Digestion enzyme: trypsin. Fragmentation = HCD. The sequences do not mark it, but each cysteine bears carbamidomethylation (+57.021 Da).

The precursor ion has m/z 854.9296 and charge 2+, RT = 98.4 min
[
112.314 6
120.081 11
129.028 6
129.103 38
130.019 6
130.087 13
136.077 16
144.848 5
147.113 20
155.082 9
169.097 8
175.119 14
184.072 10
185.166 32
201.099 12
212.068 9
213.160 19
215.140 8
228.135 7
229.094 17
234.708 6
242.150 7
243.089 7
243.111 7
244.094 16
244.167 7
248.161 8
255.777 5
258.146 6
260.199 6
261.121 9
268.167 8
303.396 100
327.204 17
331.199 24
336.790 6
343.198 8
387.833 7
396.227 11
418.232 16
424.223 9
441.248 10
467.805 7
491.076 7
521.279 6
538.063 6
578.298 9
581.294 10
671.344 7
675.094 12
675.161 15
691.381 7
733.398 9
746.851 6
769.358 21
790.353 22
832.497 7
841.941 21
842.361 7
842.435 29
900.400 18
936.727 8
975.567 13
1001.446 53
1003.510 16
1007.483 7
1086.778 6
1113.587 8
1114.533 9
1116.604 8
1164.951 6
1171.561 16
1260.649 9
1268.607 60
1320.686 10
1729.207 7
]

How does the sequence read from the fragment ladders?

Neutral precursor mass: 1707.845 Da, from m/z 854.9296 at charge 2+.

The y series is read from the C-terminus and starts from water plus a proton (19.018):
y1 147.113: +128.095 = K
y3 331.199: +184.086 = a gap that could be P + S
y4 418.232: +87.033 = S
y5 581.294: +163.062 = Y
y7 769.358: +188.064 = a gap that could be G + M, or S + T
y8 900.400: +131.042 = M
y9 1001.446: +101.046 = T
y10 1114.533: +113.087 = L/I
y11 1171.561: +57.028 = G
y12 1268.607: +97.046 = P
Taking the last y ion from MH+ leaves 440.24 = a stretch that the mass alone does not identify

b ions: N-terminus first, starting mass one proton (1.007):
b2 213.160: +212.153 = a gap that could be L/I + V
b3 327.204: +114.044 = N
b4 441.248: +114.044 = N

Together the steps give (212.153 Da)NNPGLTM(188.064 Da)YS(184.086 Da)K, with each open stretch written as its mass. Any L could be I.

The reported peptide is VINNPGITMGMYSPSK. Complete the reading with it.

212.153: VI, 212.152 by calculation
188.064: GM, 188.062 by calculation
184.086: PS, 184.085 by calculation
Whole peptide: calculated 1707.832 Da, measured 1707.845.

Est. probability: 0.99
Labelled peaks: {"y12": 1268.607, "y9": 1001.446, "y1-H2O": 129.103, "a2": 185.166, "y3": 331.199, "y7": 769.358, "y1": 147.113, "b2": 213.160, "y8": 900.400, "b3": 327.204, "immonium Y": 136.077, "y11": 1171.561, "y4": 418.232, "y1-NH3": 130.087, "b4": 441.248, "y5": 581.294, "b4-NH3": 424.223, "b6-NH3": 578.298, "y10": 1114.533, "internal PGI": 268.167, "b7-NH3": 691.381, "b5-NH3": 521.279}